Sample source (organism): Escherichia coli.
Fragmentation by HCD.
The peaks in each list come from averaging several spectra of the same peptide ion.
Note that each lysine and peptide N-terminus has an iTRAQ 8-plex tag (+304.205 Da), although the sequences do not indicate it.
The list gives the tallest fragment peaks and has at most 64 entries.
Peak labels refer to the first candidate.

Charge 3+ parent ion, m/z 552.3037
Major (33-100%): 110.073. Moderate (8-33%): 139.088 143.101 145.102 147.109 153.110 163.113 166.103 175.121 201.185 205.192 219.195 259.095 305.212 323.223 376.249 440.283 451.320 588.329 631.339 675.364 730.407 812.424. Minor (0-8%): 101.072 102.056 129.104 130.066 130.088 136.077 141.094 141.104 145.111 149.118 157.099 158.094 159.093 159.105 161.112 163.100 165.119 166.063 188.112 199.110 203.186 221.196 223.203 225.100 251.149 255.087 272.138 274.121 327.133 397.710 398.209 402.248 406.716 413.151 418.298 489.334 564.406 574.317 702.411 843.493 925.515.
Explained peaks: {"175.121": "y1 +R", "402.248": "y3 +LN", "588.329": "y4 +W", "675.364": "y5 +S", "812.424": "y6 +H", "406.716": "y6++", "574.317": "b3 +PGD", "631.339": "b4 +G", "730.407": "b5 +V", "843.493": "b6 +I", "158.094": "y1-NH3", "272.138": "y2-NH3", "397.710": "y6-H2O++", "702.411": "a5", "110.073": "Imm-H", "159.093": "Imm-W", "305.212": "whole tag"}
Sequence: PGDGVIHSWLNR
Chance of being right: 99%
Modified residues: only the fixed ones
Chemical formula: C67[13C]7H115N22[15N]O20
Calculated mass: 1653.8894 Da
Share of listed intensity explained: 41%
Bond coverage: 8 of 11
Order not fixed by the main ion series: P1-D3, L10-N11